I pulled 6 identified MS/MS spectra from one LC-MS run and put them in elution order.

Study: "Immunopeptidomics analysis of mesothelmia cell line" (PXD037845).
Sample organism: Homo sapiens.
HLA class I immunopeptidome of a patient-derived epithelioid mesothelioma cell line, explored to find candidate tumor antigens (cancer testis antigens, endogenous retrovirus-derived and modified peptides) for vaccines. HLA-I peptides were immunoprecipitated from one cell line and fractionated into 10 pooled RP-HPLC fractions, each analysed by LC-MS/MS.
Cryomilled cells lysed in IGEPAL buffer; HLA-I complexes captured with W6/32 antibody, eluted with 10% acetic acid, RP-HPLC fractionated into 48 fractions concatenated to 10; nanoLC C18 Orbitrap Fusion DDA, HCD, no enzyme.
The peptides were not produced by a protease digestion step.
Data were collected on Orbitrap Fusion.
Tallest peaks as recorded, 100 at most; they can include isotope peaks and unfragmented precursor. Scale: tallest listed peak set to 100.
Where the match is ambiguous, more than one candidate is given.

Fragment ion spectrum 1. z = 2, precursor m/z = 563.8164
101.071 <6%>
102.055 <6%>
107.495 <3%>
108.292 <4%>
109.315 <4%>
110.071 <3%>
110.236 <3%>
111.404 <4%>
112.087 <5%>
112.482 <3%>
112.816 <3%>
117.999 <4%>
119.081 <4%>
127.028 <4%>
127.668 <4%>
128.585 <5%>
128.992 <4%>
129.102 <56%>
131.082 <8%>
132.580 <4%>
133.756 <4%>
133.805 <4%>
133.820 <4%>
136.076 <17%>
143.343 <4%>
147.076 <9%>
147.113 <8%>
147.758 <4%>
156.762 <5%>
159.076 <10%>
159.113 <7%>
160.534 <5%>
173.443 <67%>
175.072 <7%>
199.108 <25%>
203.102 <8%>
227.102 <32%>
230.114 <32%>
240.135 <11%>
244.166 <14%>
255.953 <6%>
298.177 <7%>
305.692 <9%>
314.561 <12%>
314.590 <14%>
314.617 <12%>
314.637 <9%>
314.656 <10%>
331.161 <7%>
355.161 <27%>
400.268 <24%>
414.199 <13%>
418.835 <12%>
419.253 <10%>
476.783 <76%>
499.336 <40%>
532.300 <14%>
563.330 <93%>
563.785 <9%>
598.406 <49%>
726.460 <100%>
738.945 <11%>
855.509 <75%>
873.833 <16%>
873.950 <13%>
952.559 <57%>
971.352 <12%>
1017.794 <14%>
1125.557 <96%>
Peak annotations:
m/z 726.460: y6
m/z 476.783: y8(2+)
m/z 855.509: y7
m/z 952.559: y8
m/z 129.102: y1-H2O
m/z 598.406: y5
m/z 499.336: y4
m/z 227.102: int PE
m/z 355.161: int PEQ
m/z 199.108: int PE-CO
m/z 400.268: y3
m/z 244.166: y2
m/z 419.253: y7-H2O(2+)
m/z 147.076: a2
m/z 147.113: y1
m/z 175.072: b2
m/z 102.055: imm E
m/z 101.071: imm Q
m/z 112.087: imm R-NH3
Leading candidate: SSPEQVVRPK
Assignment confidence: high
Alternatives: n/a
Precursor mass error: +3.6 ppm; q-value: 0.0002; Protein: E3 ubiquitin-protein ligase Praja-2 (PJA2, O43164)

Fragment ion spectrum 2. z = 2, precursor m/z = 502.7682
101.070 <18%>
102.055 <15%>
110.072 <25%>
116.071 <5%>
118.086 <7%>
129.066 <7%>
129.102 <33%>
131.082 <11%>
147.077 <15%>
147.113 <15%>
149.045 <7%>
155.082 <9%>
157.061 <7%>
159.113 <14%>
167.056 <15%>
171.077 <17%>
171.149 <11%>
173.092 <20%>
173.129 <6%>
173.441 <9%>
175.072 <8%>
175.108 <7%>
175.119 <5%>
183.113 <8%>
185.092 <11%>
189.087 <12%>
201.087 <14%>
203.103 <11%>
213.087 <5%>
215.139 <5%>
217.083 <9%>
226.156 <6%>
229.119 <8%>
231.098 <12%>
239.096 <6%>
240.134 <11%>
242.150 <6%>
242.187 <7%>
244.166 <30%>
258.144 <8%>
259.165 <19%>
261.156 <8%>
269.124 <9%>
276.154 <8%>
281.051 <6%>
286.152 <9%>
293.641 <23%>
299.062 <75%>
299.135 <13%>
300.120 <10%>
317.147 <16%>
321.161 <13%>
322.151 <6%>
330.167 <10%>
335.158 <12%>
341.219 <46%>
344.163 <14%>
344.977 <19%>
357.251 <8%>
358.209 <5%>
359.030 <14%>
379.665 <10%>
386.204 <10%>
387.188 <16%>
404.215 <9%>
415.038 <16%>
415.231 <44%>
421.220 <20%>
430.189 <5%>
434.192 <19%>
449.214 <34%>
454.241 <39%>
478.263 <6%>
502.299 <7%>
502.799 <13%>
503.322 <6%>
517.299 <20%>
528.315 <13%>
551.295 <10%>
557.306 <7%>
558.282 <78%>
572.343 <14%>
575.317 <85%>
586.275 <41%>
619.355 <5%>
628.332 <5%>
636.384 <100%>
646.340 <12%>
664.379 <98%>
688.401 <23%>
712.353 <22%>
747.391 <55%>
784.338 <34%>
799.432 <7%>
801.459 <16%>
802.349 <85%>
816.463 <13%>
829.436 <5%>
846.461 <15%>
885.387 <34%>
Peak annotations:
m/z 747.391: y6
m/z 129.102: y1-H2O
m/z 712.353: b7-NH3
m/z 517.299: y4
m/z 101.070: imm Q
m/z 387.188: y3-NH3
m/z 102.055: imm E
m/z 147.113: y1
m/z 846.461: y7
m/z 646.340: y5
m/z 240.134: b3-H2O
m/z 131.082: a2
m/z 386.204: y3-H2O
m/z 404.215: y3
m/z 258.144: b3
m/z 276.154: y2
m/z 829.436: y7-NH3
m/z 628.332: y5-H2O
Leading candidate: ASVTEIQEK
Assignment confidence: fairly high
Alternatives: n/a
Precursor mass error: +3.2 ppm; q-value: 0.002; Protein: Nucleolar RNA helicase 2 (DDX21, Q9NR30)

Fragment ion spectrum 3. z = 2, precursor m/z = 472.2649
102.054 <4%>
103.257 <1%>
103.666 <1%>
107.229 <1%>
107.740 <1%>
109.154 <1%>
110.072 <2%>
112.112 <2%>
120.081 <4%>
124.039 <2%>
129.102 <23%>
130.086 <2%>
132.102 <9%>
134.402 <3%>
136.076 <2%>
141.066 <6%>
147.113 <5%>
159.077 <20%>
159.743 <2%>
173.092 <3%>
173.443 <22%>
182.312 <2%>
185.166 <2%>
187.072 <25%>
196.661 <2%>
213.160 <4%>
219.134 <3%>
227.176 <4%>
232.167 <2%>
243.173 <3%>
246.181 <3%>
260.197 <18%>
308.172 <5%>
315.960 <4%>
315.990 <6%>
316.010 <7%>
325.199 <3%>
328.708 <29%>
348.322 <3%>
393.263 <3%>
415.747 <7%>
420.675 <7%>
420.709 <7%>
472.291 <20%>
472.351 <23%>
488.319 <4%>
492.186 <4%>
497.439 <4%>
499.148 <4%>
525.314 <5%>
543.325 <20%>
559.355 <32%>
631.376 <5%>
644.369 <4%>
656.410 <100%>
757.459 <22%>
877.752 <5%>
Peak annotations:
m/z 656.410: y6
m/z 559.355: y5
m/z 328.708: y6(2+)
m/z 187.072: b2
m/z 757.459: y7
m/z 159.077: a2
m/z 132.102: y1
m/z 525.314: int PARLS
m/z 488.319: y4
m/z 102.054: imm E
m/z 219.134: y2
m/z 325.199: int PAR
Leading candidate: GETPARLSI
Assignment confidence: high
Alternatives: n/a
Precursor mass error: +1.9 ppm; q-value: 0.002; Protein: RAB11-binding protein RELCH (RELCH, Q9P260)

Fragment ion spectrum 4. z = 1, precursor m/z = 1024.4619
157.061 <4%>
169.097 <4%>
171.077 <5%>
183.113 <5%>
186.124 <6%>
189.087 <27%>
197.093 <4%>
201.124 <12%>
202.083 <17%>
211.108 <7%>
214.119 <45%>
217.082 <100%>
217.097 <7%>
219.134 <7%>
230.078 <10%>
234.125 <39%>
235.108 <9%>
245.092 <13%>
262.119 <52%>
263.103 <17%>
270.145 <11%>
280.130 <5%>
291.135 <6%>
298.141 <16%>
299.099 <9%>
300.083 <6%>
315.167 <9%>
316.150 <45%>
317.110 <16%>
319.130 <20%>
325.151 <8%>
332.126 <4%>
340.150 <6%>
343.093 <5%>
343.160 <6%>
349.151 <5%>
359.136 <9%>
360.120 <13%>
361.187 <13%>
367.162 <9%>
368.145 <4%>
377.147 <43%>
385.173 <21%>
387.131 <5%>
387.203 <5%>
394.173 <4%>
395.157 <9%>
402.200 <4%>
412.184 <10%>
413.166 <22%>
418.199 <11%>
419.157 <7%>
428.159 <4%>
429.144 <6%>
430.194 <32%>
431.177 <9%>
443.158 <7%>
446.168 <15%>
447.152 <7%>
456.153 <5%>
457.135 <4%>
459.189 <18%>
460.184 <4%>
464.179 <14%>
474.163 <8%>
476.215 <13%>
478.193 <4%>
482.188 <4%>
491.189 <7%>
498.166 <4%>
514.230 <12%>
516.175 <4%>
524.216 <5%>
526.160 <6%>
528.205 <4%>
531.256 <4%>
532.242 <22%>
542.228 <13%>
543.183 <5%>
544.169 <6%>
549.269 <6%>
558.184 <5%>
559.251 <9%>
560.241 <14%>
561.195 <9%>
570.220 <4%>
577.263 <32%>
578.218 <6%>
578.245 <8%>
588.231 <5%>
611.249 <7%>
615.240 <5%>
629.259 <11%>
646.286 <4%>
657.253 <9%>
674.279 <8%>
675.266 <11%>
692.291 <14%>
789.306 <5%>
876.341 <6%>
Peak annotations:
m/z 217.082: b2
m/z 316.150: b3
m/z 377.147: int NFD
m/z 430.194: b4
m/z 577.263: b5
m/z 189.087: a2
m/z 413.166: b4-NH3
m/z 317.110: int DNS
m/z 692.291: b6
m/z 464.179: int FDNS
m/z 560.241: b5-NH3
m/z 361.187: int VNF
m/z 476.215: int VNFD
m/z 201.124: y2-H2O
m/z 675.266: b6-NH3
m/z 412.184: b4-H2O
m/z 559.251: b5-H2O
m/z 431.177: y4-NH3
m/z 299.099: int DNS-H2O
m/z 315.167: y3-H2O
m/z 578.245: y5-NH3
m/z 325.151: int EVN-H2O
m/z 674.279: b6-H2O
m/z 491.189: int NFDN
m/z 219.134: y2
m/z 876.341: b8-NH3
m/z 549.269: a5
m/z 343.160: int EVN
m/z 789.306: b7-NH3
m/z 402.200: a4
Leading candidate: SEVNFDNSI
Assignment confidence: high
Alternatives: n/a
Precursor mass error: +3.6 ppm; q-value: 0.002; Protein: Ectoderm-neural cortex protein 1 (ENC1, O14682)

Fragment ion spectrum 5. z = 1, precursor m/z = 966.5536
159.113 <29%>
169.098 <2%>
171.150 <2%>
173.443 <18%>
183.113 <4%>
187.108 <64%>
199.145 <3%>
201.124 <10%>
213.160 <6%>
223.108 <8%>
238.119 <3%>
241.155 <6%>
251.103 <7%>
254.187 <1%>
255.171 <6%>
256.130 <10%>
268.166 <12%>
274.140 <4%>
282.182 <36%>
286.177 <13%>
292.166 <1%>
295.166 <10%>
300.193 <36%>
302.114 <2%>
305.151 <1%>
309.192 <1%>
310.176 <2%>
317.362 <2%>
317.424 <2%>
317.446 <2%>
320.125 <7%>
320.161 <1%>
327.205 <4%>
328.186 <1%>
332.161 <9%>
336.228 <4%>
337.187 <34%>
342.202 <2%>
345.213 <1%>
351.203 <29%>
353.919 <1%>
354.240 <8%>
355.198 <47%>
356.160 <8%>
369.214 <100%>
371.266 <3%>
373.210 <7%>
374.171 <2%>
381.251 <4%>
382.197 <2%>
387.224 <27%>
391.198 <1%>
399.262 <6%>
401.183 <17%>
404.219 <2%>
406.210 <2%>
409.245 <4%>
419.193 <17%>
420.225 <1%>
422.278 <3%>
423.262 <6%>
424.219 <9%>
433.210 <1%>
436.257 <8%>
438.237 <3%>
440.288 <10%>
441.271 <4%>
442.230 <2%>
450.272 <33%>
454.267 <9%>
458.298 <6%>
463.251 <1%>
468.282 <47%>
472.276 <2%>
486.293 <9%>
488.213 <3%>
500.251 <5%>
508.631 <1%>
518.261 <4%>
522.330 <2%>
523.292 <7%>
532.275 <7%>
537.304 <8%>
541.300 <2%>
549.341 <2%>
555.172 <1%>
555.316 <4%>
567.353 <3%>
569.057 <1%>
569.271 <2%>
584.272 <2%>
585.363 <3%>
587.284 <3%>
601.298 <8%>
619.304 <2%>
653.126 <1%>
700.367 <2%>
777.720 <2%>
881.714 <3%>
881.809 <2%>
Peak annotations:
m/z 369.214: b4-H2O
m/z 187.108: b2
m/z 468.282: b5-H2O
m/z 300.193: b3
m/z 159.113: a2
m/z 387.224: b4
m/z 286.177: int SVV
m/z 268.166: int SVV-H2O
m/z 295.166: y2
m/z 486.293: b5
m/z 373.210: int SVVS
m/z 399.262: int VISV
m/z 458.298: a5
m/z 567.353: b6-H2O
m/z 585.363: b6
m/z 382.197: y3
Leading candidate: SVISVVSYL
Assignment confidence: high
Alternatives: n/a
Precursor mass error: +3.1 ppm; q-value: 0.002; Protein: Reticulon-3 (RTN3, O95197)

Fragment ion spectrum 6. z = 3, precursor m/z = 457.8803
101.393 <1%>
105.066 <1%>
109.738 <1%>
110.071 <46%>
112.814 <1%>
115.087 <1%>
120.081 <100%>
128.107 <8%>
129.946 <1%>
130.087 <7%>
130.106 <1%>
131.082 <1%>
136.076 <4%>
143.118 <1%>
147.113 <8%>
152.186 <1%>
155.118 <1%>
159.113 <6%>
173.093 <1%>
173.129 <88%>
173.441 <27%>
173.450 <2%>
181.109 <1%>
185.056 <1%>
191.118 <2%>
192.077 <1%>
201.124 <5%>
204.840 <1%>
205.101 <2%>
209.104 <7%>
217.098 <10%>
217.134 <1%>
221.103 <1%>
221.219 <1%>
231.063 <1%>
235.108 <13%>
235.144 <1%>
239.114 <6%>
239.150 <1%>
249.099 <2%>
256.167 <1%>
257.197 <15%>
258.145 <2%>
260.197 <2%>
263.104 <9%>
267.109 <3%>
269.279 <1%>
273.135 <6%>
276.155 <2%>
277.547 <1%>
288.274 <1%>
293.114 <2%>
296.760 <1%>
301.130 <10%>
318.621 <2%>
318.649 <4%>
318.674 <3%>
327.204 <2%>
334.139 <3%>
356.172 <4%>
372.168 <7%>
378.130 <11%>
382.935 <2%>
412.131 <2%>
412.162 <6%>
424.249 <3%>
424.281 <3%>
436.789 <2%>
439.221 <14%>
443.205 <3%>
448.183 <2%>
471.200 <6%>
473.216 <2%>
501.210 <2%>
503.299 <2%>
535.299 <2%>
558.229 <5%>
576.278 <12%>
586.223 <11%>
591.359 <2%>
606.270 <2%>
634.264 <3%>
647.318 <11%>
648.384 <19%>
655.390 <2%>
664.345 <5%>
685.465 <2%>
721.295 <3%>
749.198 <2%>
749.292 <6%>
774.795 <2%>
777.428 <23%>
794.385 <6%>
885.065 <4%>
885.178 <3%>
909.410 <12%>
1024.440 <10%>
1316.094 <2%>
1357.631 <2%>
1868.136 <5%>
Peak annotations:
m/z 120.081: imm F
m/z 173.129: a2
m/z 110.071: imm H
m/z 439.221: y3
m/z 235.108: int FD-CO
m/z 576.278: y4
m/z 909.410: y7
m/z 378.130: int FDD
m/z 647.318: y5
m/z 1024.440: y8
m/z 301.130: int HY
m/z 263.104: int FD
m/z 147.113: y1
m/z 372.168: int AHY
m/z 130.087: y1-NH3
m/z 209.104: int AH
m/z 273.135: int HY-CO
m/z 471.200: int DFAH
m/z 794.385: y6
m/z 201.124: b2
m/z 136.076: imm Y
m/z 356.172: int FAH
m/z 334.139: int DFA
m/z 258.145: y2-H2O
m/z 276.155: y2
m/z 501.210: int AHYE
m/z 293.114: int YE
m/z 231.063: int DD
m/z 181.109: int AH-CO
Leading candidate: SIFDDFAHYEK
Assignment confidence: high
Alternatives: n/a
Precursor mass error: +3.5 ppm; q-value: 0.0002